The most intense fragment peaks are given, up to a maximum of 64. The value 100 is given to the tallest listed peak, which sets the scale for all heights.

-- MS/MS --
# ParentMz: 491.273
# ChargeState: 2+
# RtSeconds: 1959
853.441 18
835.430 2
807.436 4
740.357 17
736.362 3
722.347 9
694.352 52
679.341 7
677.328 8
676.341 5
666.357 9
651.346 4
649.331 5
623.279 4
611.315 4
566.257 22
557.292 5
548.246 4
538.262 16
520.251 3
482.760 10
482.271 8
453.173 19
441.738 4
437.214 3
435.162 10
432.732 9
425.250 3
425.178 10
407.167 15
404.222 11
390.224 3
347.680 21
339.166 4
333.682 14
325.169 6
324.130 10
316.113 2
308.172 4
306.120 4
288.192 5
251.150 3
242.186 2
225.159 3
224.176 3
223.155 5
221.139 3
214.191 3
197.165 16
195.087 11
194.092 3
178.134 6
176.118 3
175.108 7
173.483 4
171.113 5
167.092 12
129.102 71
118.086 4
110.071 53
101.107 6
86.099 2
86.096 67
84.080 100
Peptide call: KIEEGHIGV - secure, 99%
Modifications: none
Observed mass: 980.531 Da
Order taken from the database: none
Matched peaks:
84.080	imm. K-NH3
86.096	imm. L/I
101.107	a1
110.071	imm. H
118.086	y1
167.092	internal-GH-CO
171.113	internal-IG
175.108	y2
195.087	internal-GH
214.191	a2
223.155	internal-HI-CO
224.176	b2-H2O
225.159	b2-NH3
242.186	b2
251.150	internal-HI
288.192	y3
306.120	internal-EGH-H2O
308.172	internal-GHI
316.113	internal-EEG
324.130	internal-EGH
339.166	b6-NH3++
347.680	b6++
404.222	b7++
425.250	y4
432.732	b8++
437.214	internal-EGHI
453.173	internal-EEGH
482.271	y5
482.760	p-NH3++
557.292	b5
611.315	y6
666.357	a6
676.341	b6-H2O
677.328	b6-NH3
694.352	b6
722.347	y7-H2O
740.357	y7
807.436	b7
835.430	y8-H2O
853.441	y8

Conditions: The biological material was derived from Homo sapiens. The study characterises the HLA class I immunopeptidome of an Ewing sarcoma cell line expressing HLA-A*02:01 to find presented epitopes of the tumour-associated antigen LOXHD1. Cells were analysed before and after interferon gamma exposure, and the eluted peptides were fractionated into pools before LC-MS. The sample: run type: fraction series; strain: SK-N-MC expressing HLA-A*02:01; material: cells; health: Ewing sarcoma; treatment: interferon gamma; dose: 100 IU/mL; time: 24 h; extract: HLA class I peptides (bb7.2 immunoprecipitation); fraction: 4. The analysis was done without digesting the sample with a protease. Setup: Orbitrap Fusion, HCD.